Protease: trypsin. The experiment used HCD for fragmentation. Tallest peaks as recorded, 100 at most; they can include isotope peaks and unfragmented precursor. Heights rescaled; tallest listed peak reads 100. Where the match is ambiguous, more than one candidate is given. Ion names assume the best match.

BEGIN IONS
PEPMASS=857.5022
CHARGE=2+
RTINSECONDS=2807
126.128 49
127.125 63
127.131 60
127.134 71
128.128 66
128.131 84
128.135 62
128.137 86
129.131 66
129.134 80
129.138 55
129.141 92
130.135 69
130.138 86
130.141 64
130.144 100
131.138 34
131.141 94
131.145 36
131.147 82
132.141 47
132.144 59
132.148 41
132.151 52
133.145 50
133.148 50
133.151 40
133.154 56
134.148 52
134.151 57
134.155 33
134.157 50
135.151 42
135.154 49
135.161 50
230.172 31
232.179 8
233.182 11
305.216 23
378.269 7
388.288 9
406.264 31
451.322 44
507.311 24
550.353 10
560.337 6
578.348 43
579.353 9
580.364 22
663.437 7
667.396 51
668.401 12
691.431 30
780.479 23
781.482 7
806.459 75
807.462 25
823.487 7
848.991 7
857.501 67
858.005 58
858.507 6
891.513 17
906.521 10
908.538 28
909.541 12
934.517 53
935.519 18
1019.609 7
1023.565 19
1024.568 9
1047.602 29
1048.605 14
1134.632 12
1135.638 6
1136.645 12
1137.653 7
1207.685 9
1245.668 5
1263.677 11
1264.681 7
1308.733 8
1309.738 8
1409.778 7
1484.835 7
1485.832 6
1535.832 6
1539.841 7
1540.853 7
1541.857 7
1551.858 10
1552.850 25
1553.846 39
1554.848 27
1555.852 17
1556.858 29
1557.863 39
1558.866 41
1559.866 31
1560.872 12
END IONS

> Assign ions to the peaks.
451.322 -> y1, 580.364 -> y2, 667.396 -> y3, 780.479 -> y4, 908.538 -> y5, 1023.565 -> y6, 1136.645 -> y7, 1207.685 -> y8, 1308.733 -> y9, 406.264 -> b1, 507.311 -> b2, 578.348 -> b3, 691.431 -> b4, 806.459 -> b5, 934.517 -> b6, 1047.602 -> b7, 1134.632 -> b8, 1263.677 -> b9, 891.513 -> y5-NH3, 560.337 -> b3-H2O, 1245.668 -> b9-H2O, 378.269 -> a1, 550.353 -> a3, 663.437 -> a4, 906.521 -> a6, 1019.609 -> a7, 848.991 -> parent-NH3++, 857.501 -> parent++, 305.216 -> cleaved tag, 126.128 -> tag reporter, 127.125 -> tag reporter, 127.131 -> tag reporter, 127.134 -> tag reporter, 128.128 -> tag reporter, 128.131 -> tag reporter, 128.135 -> tag reporter, 128.137 -> tag reporter, 129.131 -> tag reporter, 129.134 -> tag reporter, 129.138 -> tag reporter, 129.141 -> tag reporter, 130.135 -> tag reporter, 130.138 -> tag reporter, 130.141 -> tag reporter, 130.144 -> tag reporter, 131.138 -> tag reporter, 131.141 -> tag reporter, 131.145 -> tag reporter, 131.147 -> tag reporter, 132.141 -> tag reporter, 132.144 -> tag reporter, 132.148 -> tag reporter, 132.151 -> tag reporter, 133.145 -> tag reporter, 133.148 -> tag reporter, 133.151 -> tag reporter, 133.154 -> tag reporter, 134.148 -> tag reporter, 134.151 -> tag reporter, 134.155 -> tag reporter, 134.157 -> tag reporter, 135.151 -> tag reporter, 135.154 -> tag reporter, 135.161 -> tag reporter, 579.353 -> b3 M+1, 668.401 -> y3 M+1, 781.482 -> y4 M+1, 807.462 -> b5 M+1, 858.005 -> parent++ M+1, 858.507 -> parent++ M+2, 909.541 -> y5 M+1, 935.519 -> b6 M+1, 1024.568 -> y6 M+1, 1048.605 -> b7 M+1, 1135.638 -> b8 M+1, 1137.653 -> y7 M+1, 1264.681 -> b9 M+1, 1309.738 -> y9 M+1

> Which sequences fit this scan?
- (tmtpro)-TTALDQLSEK(tmtpro): almost certain, 99%

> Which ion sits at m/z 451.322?
The identity of the m/z 451.322 peak is y1: the last residue (K), charge 1+.

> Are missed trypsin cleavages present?
No, none.

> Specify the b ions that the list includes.
b1, b2, b3, b4, b5, b6, b7, b8 and b9.